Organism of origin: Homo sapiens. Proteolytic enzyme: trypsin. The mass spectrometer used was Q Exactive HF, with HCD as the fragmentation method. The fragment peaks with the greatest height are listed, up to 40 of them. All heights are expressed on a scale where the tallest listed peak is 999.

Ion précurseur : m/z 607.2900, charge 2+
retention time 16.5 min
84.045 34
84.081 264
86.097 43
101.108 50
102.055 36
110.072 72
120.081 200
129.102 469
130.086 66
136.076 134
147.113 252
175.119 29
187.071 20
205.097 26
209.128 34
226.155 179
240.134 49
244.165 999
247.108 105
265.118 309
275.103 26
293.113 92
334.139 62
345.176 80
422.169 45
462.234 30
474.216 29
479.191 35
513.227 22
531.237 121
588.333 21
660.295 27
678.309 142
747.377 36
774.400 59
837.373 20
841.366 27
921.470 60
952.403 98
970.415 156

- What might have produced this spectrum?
  #1 EYFGEKTDPK (prob. 99%)

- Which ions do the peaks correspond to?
  84.05 [immonium E-H2O] | 84.08 [immonium K-NH3] | 101.11 [immonium K] | 102.06 [a1] | 120.08 [immonium F] | 129.10 [y1-H2O] | 130.09 [y1-NH3] | 136.08 [immonium Y] | 147.11 [y1] | 187.07 [internal-GE] | 205.10 [internal-FG] | 226.16 [y2-H2O] | 244.17 [y2] | 265.12 [a2] | 275.10 [b2-H2O] | 293.11 [b2] | 334.14 [internal-FGE] | 345.18 [internal-KTD] | 422.17 [b3-H2O] | 462.23 [internal-FGEK] | 474.22 [internal-EKTD] | 479.19 [b4-H2O] | 588.33 [y5] | 774.40 [y7] | 837.37 [b7-H2O] | 921.47 [y8] | 952.40 [b8-H2O] | 970.42 [b8]

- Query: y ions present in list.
  y1, y2, y5, y7 and y8.